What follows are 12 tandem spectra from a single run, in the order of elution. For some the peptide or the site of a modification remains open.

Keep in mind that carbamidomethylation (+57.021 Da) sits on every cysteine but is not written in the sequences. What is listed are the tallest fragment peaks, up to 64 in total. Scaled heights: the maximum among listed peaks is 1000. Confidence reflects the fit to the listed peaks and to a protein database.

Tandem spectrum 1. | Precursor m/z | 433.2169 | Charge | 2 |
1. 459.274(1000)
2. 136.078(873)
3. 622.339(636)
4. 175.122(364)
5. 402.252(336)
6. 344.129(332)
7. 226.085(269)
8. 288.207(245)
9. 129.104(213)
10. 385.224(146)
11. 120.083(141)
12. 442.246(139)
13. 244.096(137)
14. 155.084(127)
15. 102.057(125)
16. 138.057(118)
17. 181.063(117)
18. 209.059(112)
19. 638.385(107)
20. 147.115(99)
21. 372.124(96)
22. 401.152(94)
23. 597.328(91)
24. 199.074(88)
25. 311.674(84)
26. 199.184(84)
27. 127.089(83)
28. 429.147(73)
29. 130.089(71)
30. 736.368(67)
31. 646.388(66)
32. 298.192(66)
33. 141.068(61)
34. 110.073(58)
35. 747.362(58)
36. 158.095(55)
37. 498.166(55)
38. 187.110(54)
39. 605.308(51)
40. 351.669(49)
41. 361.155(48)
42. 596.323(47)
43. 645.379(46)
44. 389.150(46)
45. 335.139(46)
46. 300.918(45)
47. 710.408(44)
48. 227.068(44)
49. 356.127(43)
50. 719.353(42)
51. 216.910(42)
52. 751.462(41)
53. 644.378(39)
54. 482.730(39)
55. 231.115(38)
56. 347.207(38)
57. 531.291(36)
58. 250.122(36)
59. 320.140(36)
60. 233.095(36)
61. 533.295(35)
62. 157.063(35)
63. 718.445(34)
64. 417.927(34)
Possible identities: {"ENYGNIR": "firm, 99%"}
Chemical formula: C36H56N12O13; Error: +11.8 ppm; Measured neutral mass: 864.419 Da
Annotation: y1 (175.12), y2 (288.21), y3 (402.25), y4 (459.27), y5 (622.34), y5 2+ (311.67), b2 (244.10), y1-NH3 (158.10), y3-NH3 (385.22), y4-NH3 (442.25), y5-NH3 (605.31), y6-NH3 (719.35), b2-H2O (226.09), b2-NH3 (227.07), b3-H2O (389.15), a1 (102.06), int. NYG (335.14), Imm-Y (136.08)

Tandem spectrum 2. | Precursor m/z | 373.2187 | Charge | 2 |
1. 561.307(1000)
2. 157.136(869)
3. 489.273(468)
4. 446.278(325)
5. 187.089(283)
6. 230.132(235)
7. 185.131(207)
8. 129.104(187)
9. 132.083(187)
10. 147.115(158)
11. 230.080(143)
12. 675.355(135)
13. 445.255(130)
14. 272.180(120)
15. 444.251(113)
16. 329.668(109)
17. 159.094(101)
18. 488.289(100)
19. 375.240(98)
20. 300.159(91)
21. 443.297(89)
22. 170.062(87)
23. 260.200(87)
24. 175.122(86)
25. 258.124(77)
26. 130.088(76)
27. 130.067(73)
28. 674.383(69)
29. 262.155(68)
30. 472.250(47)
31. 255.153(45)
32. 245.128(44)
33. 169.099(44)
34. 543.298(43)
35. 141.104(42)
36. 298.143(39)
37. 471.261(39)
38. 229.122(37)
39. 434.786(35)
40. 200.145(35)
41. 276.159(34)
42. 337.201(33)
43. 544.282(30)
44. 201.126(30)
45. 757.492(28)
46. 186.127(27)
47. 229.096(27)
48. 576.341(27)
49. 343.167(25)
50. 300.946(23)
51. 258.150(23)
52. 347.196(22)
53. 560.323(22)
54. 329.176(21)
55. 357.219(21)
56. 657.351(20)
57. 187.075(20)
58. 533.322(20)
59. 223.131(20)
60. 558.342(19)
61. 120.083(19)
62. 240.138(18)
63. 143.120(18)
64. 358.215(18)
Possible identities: {"ALDALSR": "firm, 99%"}
Chemical formula: C31H56N10O11; Error: +13.2 ppm; Protein match: 16S rRNA (Guanine(966)-N(2))-methyltransferase RsmD (rsmD, A0AAW9K7Z3); Measured neutral mass: 744.423 Da
Annotation: y1 (175.12), y2 (262.16), y3 (375.24), y4 (446.28), y5 (561.31), b2 (185.13), b3 (300.16), y2-NH3 (245.13), y3-NH3 (358.22), y5-H2O (543.30), y5-NH3 (544.28), a2 (157.14), int. DA (187.08), int. LS (201.13), int. LD (229.12)

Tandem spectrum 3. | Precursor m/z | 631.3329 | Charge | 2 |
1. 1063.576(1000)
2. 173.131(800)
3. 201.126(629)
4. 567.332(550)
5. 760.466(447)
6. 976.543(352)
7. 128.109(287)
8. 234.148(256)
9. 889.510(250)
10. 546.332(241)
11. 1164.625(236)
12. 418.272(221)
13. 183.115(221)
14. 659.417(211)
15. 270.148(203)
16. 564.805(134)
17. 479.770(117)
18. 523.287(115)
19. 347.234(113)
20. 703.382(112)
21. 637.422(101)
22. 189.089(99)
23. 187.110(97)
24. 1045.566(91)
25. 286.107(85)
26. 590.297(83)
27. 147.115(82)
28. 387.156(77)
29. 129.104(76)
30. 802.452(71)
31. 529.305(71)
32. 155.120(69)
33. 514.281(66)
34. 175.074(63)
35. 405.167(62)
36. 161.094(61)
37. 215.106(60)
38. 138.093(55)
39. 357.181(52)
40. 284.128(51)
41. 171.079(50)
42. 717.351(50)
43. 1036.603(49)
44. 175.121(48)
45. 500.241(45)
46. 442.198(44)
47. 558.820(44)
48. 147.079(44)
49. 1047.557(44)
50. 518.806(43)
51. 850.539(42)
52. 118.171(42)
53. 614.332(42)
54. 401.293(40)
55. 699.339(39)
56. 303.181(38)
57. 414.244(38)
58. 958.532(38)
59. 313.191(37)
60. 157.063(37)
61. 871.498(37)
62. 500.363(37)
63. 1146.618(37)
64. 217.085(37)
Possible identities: {"DVSSAVIATDAGR": "good, 90%"}
Chemical formula: C51H88N16O21; Error: +16.0 ppm; Protein match: DNA topoisomerase (RAK27_06545, A0AAW9JPC2); Measured neutral mass: 1260.651 Da
Annotation: y1 (175.12), y3 (303.18), y6 (590.30), y7 (703.38), y8 (802.45), y11 (1047.56), y12 (1146.62), b2 (215.11), y12-H2O 2+ (564.81), b3-H2O (284.13), b5-H2O (442.20), a2 (187.11)

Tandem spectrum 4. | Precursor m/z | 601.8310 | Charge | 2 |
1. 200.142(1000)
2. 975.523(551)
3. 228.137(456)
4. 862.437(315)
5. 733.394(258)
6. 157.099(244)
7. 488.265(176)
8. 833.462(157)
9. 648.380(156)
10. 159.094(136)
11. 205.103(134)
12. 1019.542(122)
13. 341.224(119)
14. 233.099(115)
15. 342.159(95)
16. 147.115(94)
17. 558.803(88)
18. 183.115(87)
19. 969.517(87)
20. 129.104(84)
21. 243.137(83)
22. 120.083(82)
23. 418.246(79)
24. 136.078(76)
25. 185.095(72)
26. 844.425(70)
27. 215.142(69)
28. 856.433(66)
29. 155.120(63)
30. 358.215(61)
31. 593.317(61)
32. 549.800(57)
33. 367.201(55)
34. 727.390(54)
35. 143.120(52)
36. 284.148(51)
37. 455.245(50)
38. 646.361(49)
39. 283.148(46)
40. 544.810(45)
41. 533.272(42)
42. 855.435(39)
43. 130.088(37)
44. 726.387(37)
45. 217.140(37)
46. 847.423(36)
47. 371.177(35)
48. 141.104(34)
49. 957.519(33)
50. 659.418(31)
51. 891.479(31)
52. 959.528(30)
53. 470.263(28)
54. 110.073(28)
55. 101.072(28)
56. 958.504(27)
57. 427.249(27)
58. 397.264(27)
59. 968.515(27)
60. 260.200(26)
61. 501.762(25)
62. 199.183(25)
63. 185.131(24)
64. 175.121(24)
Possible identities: {"NILESLDRDK": "firm, 99%"}
Chemical formula: C50H87N15O19; Error: +14.3 ppm; Protein match: D-alanine--D-alanine ligase (ddl, A0AAW9K9A8); Measured neutral mass: 1201.647 Da
Annotation: y1 (147.12), y3 (418.25), y4 (533.27), y5 (646.36), y6 (733.39), y6 2+ (367.20), y7 (862.44), y8 (975.52), y8 2+ (488.27), y9 2+ (544.81), b2 (228.14), b3 (341.22), b4 (470.26), y1-H2O (129.10), y1-NH3 (130.09), y7-H2O (844.43), y8-H2O (957.52), y8-NH3 (958.50), a2 (200.14), precursor-NH3 2+ (593.32), int. LE-CO (215.14), int. LE (243.14)

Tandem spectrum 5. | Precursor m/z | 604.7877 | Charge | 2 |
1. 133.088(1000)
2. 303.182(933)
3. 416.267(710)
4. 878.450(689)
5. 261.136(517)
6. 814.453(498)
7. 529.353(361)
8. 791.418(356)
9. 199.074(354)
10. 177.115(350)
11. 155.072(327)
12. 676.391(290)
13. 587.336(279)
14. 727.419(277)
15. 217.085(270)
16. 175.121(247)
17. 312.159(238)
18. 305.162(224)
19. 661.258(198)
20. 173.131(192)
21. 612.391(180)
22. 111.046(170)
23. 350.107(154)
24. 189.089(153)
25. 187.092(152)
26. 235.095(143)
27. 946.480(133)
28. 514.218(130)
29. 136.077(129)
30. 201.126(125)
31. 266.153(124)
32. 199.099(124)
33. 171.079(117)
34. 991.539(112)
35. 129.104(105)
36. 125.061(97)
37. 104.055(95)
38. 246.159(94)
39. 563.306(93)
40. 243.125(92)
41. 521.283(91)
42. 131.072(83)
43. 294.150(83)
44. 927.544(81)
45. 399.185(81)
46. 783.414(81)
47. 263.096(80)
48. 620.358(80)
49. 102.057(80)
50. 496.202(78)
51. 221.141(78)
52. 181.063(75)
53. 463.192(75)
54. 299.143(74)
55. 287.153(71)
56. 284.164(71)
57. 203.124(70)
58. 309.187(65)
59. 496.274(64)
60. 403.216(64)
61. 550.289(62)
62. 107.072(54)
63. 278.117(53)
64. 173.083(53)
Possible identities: {"MMYYVGVMSK": "good, 90%"}
Chemical formula: C54H85N11O14S3; Error: +14.0 ppm; Protein match: GyrI-like domain-containing protein (RAK27_00725, A0AAW9JRG8); Measured neutral mass: 1207.561 Da
Annotation: y5 (521.28), y5 2+ (261.14), y7 (783.41), y8 (946.48), a2 (235.10), Imm-M (104.06), Imm-Y (136.08)

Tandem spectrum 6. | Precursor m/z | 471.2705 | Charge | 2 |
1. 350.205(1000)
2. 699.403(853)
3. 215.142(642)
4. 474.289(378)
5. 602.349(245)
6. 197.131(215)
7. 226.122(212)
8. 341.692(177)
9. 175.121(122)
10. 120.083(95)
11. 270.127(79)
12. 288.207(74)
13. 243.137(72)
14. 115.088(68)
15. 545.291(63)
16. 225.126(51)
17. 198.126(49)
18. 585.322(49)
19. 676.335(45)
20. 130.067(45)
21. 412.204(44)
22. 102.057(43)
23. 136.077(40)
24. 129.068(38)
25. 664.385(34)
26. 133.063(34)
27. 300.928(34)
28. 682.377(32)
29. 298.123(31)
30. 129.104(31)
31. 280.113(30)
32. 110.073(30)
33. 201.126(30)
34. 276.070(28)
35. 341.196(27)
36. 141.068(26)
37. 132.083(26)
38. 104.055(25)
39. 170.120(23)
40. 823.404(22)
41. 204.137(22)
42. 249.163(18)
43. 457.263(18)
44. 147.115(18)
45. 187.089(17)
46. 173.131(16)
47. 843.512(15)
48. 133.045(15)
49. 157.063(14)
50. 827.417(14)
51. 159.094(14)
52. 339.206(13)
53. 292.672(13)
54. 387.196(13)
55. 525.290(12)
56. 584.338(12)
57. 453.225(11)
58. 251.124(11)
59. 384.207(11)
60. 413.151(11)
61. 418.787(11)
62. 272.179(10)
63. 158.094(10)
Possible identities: {"ELPQWIR": "firm, 99%"}
Chemical formula: C44H68N12O11; Error: +14.2 ppm; Measured neutral mass: 940.526 Da
Annotation: y1 (175.12), y2 (288.21), y3 (474.29), y4 (602.35), y5 (699.40), y5 2+ (350.21), b2 (243.14), y1-NH3 (158.09), y3-NH3 (457.26), y4-H2O (584.34), y4-NH3 (585.32), y5-NH3 (682.38), y5-NH3 2+ (341.69), b2-H2O (225.13), a1 (102.06), a2 (215.14), int. PQ-CO (198.13), int. PQ (226.12), int. LPQ (339.21), int. PQW (412.20), int. LPQW (525.29), Imm-W (159.09)
Looks chimeric with: EWDCFMGFHGK [z=3] - y1 (147.12), y2 (204.14), y3 (341.20), y5 (545.29), y6 (676.34), y7 (823.40)

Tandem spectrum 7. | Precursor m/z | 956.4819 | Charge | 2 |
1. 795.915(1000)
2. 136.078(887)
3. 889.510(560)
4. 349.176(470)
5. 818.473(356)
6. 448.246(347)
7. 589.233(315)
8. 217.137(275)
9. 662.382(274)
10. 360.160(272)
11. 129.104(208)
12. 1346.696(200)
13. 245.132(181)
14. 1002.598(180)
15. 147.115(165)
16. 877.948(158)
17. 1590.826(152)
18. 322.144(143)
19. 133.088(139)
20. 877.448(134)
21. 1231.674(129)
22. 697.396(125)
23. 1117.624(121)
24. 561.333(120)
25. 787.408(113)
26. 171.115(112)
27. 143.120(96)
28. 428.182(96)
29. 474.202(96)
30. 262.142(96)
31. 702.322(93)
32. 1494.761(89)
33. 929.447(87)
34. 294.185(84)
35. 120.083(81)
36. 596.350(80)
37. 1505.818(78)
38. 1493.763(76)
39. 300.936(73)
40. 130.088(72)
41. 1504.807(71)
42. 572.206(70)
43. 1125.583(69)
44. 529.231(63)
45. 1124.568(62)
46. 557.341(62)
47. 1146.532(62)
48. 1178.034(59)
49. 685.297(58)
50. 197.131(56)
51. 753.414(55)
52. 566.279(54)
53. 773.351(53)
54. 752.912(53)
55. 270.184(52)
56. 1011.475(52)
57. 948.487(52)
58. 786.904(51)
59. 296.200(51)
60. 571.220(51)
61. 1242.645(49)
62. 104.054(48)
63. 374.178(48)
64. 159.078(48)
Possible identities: {"TGYPFDNDIAGVTIVSDK": "firm, 99%"}
Chemical formula: C85H130N20O30; Error: +12.1 ppm; Protein match: FAD:protein FMN transferase (RAK27_12655, A0AAW9K188); Measured neutral mass: 1910.949 Da
Annotation: y1 (147.12), y2 (262.14), y3 (349.18), y4 (448.25), y5 (561.33), y6 (662.38), y8 (818.47), y9 (889.51), y10 (1002.60), y11 (1117.62), y12 (1231.67), y13 (1346.70), y14 (1493.76), y15 (1590.83), y15 2+ (795.92), y16 2+ (877.45), b2 (159.08), b3 (322.14), y1-H2O (129.10), y1-NH3 (130.09), y15-H2O 2+ (786.90), y15-NH3 2+ (787.41), int. PF-CO (217.14), int. PF (245.13), int. PFD (360.16), int. PFDN (474.20), int. PFDND (589.23), int. PFDNDI (702.32), Imm-F (120.08), Imm-Y (136.08), y16 2+ iso1 (877.95), y14 iso1 (1494.76)

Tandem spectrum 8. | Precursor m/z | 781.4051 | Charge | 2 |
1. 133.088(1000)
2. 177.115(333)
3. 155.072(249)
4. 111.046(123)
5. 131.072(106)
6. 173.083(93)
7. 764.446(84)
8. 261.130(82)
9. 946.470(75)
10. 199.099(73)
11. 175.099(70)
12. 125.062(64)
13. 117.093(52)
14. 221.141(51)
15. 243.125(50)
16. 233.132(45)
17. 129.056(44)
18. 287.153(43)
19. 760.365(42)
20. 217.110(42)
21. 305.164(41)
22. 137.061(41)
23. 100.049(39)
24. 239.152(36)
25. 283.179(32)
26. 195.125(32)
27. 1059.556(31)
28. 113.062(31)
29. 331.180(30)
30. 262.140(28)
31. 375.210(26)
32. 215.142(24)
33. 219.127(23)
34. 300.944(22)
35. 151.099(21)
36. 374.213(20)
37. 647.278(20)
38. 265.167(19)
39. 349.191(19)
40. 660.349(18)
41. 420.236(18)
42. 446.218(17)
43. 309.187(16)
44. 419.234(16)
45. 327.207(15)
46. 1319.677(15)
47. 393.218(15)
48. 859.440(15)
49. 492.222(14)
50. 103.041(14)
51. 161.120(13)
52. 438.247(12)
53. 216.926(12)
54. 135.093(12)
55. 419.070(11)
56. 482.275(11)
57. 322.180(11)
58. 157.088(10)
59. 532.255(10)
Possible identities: {"ELPYISVLDENNR": "good, 90%"}
Chemical formula: C68H108N18O24; Error: +11.0 ppm; Protein match: Cyclic di-AMP binding protein CbpA (cbpA, A0AAW9JZP9); Measured neutral mass: 1560.796 Da
Annotation: y4 (532.26), y5 (647.28), y6 (760.37), y7 (859.44), y8 (946.47), y9 (1059.56), y11 (1319.68), y11 2+ (660.35), b3-H2O (322.18), a2 (215.14)

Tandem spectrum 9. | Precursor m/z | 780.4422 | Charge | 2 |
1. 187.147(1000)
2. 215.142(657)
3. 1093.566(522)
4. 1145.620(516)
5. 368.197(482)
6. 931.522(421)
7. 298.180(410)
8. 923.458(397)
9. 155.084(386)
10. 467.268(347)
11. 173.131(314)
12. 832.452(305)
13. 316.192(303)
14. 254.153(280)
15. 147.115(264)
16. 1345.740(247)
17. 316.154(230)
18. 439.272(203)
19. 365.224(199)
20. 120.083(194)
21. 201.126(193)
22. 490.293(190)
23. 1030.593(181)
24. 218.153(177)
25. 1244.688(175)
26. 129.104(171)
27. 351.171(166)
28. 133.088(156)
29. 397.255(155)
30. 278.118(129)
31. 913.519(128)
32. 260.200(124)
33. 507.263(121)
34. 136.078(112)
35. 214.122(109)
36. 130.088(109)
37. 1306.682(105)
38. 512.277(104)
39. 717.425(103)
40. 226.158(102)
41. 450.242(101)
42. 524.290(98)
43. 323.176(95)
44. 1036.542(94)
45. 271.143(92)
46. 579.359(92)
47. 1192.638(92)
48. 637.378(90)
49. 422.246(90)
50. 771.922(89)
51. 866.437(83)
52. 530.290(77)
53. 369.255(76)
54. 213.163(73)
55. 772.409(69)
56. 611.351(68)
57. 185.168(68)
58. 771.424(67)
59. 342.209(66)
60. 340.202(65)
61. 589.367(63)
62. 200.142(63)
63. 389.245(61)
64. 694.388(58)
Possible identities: {"TLTVDVVDQVTELK": "firm, 99%"}
Chemical formula: C68H118N16O25; Error: +15.7 ppm; Protein match: Septation ring formation regulator EzrA (ezrA, A0AAW9JUH8); Measured neutral mass: 1558.870 Da
Annotation: y1 (147.12), y2 (260.20), y3 (389.25), y4 (490.29), y5 (589.37), y6 (717.43), y7 (832.45), y8 (931.52), y9 (1030.59), y10 (1145.62), y11 (1244.69), y12 (1345.74), b2 (215.14), b3 (316.19), b5 (530.29), y1-H2O (129.10), y1-NH3 (130.09), y8-H2O (913.52), b3-H2O (298.18), b5-H2O (512.28), b6-H2O (611.35), a2 (187.15), precursor-NH3 2+ (771.92), int. TV-CO (173.13), int. TV (201.13), int. TVD (316.15)

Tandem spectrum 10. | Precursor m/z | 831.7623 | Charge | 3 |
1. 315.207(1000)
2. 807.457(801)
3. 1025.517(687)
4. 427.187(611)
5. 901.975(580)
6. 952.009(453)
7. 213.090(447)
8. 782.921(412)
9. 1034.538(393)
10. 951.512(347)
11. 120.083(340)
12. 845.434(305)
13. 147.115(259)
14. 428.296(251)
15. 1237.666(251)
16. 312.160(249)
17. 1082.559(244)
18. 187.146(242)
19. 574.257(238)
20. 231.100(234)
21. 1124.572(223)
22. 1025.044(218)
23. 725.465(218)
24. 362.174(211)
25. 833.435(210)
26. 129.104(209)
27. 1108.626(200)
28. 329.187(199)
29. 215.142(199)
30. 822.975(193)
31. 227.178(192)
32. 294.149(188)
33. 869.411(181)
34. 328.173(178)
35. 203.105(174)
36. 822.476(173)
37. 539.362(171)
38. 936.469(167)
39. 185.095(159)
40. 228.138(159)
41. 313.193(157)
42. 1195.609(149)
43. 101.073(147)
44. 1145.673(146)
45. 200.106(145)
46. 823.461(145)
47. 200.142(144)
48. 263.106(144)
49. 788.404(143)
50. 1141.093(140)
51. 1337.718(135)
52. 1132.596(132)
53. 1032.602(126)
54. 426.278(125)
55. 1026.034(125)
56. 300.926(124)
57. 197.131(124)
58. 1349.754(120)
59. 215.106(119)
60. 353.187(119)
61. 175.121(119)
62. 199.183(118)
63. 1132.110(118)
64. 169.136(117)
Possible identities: {"ETVDFVLNFDDTDKEPTVLPAK": "good, 90%"}
Chemical formula: C112H173N25O39; Error: +13.2 ppm; Protein match: DNA topoisomerase 4 subunit A (parC, A0AAW9JUK9); Measured neutral mass: 2492.265 Da
Annotation: y1 (147.12), y3 (315.21), y4 (428.30), y7 (725.47), y14 2+ (788.40), y15 2+ (845.43), y16 2+ (901.98), y17 2+ (951.51), y18 2+ (1025.04), y19 2+ (1082.56), b2 (231.10), y1-H2O (129.10), y2-H2O (200.14), b2-H2O (213.09), b3-H2O (312.16), b4-H2O (427.19), b5-H2O (574.26), a2 (203.11), int. VDF (362.17), Imm-F (120.08), y17 2+ iso1 (952.01)

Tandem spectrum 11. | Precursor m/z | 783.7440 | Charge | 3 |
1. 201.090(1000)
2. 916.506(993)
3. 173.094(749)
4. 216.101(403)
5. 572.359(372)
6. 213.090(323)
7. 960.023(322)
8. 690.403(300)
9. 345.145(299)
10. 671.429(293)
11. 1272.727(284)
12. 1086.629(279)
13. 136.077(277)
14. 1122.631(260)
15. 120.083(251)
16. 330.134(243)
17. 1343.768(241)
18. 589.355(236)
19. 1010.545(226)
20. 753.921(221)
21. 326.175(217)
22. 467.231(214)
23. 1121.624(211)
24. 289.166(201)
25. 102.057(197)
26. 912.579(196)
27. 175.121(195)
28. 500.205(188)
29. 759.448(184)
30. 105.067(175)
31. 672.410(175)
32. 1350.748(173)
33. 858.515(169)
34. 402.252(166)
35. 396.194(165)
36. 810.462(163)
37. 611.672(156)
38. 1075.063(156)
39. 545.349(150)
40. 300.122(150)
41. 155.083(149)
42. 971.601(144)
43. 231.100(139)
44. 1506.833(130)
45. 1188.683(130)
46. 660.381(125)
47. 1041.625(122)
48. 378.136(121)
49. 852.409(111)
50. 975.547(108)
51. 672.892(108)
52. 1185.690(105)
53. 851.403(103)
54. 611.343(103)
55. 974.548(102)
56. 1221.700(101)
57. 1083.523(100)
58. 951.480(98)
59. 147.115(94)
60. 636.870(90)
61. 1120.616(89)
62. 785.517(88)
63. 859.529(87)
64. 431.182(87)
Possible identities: {"AEETSPDLYASVDLVVDKLER": "firm, 99%"}
Chemical formula: C102H165N25O38; Error: +15.1 ppm; Measured neutral mass: 2348.210 Da
Annotation: y1 (175.12), y4 (545.35), y5 (660.38), y6 (759.45), y7 (858.52), y8 (971.60), y9 (1086.63), y10 (1185.69), y11 (1272.73), y11 2+ (636.87), y12 (1343.77), y13 (1506.83), y13 2+ (753.92), y14 2+ (810.46), y16 2+ (916.51), y17 2+ (960.02), y18 2+ (1010.55), y19 2+ (1075.06), b2 (201.09), b3 (330.13), b4 (431.18), b5-H2O (500.21), a2 (173.09), int. PD (213.09), int. SPD (300.12), int. PDL (326.18), Imm-E (102.06), Imm-Y (136.08)
Looks chimeric with: TEM(+15.99)FEQIVGLLGGR [z=2] - b2 (231.10), y3 (289.17), b3 (378.14), y4 (402.25), y6 (572.36), y7 (671.43), y9 (912.58), y10 (1041.63), y11 (1188.68)

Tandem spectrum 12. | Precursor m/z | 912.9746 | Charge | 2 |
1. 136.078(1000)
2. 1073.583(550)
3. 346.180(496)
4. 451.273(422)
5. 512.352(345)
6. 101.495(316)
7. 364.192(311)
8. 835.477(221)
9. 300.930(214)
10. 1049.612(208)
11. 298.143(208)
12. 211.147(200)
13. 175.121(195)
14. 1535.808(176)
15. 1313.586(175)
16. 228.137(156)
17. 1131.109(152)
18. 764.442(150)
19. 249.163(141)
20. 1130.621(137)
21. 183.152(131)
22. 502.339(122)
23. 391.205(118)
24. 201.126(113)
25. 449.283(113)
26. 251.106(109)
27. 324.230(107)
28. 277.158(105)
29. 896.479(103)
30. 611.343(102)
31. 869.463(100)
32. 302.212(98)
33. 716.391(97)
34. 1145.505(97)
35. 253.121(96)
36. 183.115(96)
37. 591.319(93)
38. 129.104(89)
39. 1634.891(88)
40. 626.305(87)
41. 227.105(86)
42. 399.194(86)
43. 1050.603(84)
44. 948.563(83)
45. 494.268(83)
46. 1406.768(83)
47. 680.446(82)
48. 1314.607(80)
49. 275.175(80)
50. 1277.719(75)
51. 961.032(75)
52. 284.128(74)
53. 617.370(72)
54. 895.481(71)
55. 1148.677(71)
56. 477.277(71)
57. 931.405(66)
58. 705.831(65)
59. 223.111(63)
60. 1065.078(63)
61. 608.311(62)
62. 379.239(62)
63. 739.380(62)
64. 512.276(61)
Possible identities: {"TAQDGGMGNVVDPAPLLGL": "tentative, 60%"}
Measured neutral mass: 1823.935 Da
Annotation: y3 (302.21), y5 (512.35), y7 (680.45), b10 (931.41), b12 (1145.51), b14 (1313.59), y13-H2O (1277.72), b3-NH3 (284.13)

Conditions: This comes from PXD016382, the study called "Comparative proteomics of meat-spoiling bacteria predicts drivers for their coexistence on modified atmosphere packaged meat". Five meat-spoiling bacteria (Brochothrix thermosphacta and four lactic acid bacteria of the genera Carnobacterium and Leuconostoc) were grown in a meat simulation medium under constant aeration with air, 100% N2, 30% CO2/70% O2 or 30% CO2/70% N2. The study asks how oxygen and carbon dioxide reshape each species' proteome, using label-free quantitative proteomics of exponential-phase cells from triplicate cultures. Recorded for this sample: material: bacterial cells; medium: meat simulation medium; time: exponential growth phase. The enzyme used for digestion was trypsin. Acquired on Q Exactive HF-X with HCD.